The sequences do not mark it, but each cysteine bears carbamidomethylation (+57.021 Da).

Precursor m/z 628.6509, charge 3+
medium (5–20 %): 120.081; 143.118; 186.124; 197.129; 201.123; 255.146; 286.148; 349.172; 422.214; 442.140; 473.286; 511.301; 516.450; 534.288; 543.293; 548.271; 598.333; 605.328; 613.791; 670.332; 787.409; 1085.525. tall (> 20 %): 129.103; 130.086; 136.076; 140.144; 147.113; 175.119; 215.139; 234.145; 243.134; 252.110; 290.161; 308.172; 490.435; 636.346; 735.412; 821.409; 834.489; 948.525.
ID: LEGDLSLAHEDVAGKDSK (confidence 90%)
Mods: none
Molecular formula: C79H130N22O31
Theoretical neutral mass: 1882.9272 Da
Bonds covered: 7 of 17
From protein: Protein AHNAK2 (AHNAK2, Q8IVF2)
Residues: 4610-4627
Measured neutral mass: 1882.931 Da
Fragment matches: 129.10 y1-H2O; 130.09 y1-NH3; 147.11 y1; 215.14 a2; 234.15 y2; 243.13 b2; 349.17 y3; 534.29 y5; 605.33 y6; 670.33 y13-NH3^2; 821.41 y16^2; 1085.53 y10

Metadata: This sample is of Homo sapiens origin. The sample: strain: Panc-1; material: pancreatic ductal adenocarcinoma cells; treatment: pull-down with bait Flag-PAI-1; extract: anti-Flag immunoprecipitate. Proteolysis: trypsin. MS/MS on Q Exactive Plus, fragmentation by HCD.